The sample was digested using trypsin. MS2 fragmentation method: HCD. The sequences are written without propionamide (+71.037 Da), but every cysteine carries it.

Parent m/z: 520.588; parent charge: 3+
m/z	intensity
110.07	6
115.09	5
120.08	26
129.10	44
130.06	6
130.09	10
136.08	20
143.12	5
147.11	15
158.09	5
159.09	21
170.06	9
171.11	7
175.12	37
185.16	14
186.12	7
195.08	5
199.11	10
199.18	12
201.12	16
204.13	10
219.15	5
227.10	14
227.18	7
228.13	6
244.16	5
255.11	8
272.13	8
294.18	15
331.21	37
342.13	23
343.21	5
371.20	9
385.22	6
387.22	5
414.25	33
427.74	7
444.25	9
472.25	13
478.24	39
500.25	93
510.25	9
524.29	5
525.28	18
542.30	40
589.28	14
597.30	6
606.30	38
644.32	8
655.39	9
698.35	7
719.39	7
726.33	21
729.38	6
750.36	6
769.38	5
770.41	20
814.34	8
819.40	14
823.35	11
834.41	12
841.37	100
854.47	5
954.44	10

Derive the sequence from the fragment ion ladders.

Neutral mass 1558.742 Da (precursor m/z 520.588, 3+).

y ions: C-terminus first, starting mass water plus a proton (19.018):
y1 175.12: +156.10 = R
y? 331.21: +156.09 = possibly R, or G + V (order not shown)
y? 478.24: +147.03 = M(+15.99)
y? 606.30: +128.06 = Q
y? 719.39: +113.09 = L/I
y? 834.41: +115.02 = D
Delta mass, final y ion to intact peptide (MH+): 725.34 = an unresolved gap

b fragments, read from the N-terminus, starting with one proton (1.007):
b2 272.13: +271.12 = possibly D + R (order not shown)
b3 371.20: +99.07 = V
b4 500.25: +129.05 = E
b5 597.30: +97.05 = P
b6 726.33: +129.03 = E
b7 841.37: +115.04 = D

Together the steps give {271.12}VEPEDLQM(+15.99){156.09}R, with each open stretch written as its mass. L is written for L/I.

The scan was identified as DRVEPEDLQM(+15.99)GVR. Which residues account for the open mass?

DR accounts for the 271.12 gap (calc. 271.128).
GV accounts for the 156.09 gap (calc. 156.090).
Whole peptide: calculated 1558.741 Da, measured 1558.742.

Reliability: very high, 99%
Labelled peaks: 175.12 -> y1 +R | 331.21 -> y3 +GV | 478.24 -> y4 +M(+15.99) | 606.30 -> y5 +Q | 719.39 -> y6 +L | 834.41 -> y7 +D | 272.13 -> b2 +DR | 371.20 -> b3 +V | 500.25 -> b4 +E | 597.30 -> b5 +P | 726.33 -> b6 +E | 841.37 -> b7 +D | 158.09 -> y1-NH3 | 414.25 -> y4-CH4SO | 542.30 -> y5-CH4SO | 589.28 -> y5-NH3 | 655.39 -> y6-CH4SO | 770.41 -> y7-CH4SO | 255.11 -> b2-NH3 | 823.35 -> b7-H2O | 343.21 -> a3 | 472.25 -> a4 | 698.35 -> a6 | 199.11 -> internal EP-CO | 227.10 -> internal EP | 342.13 -> internal PED | 385.22 -> internal RVE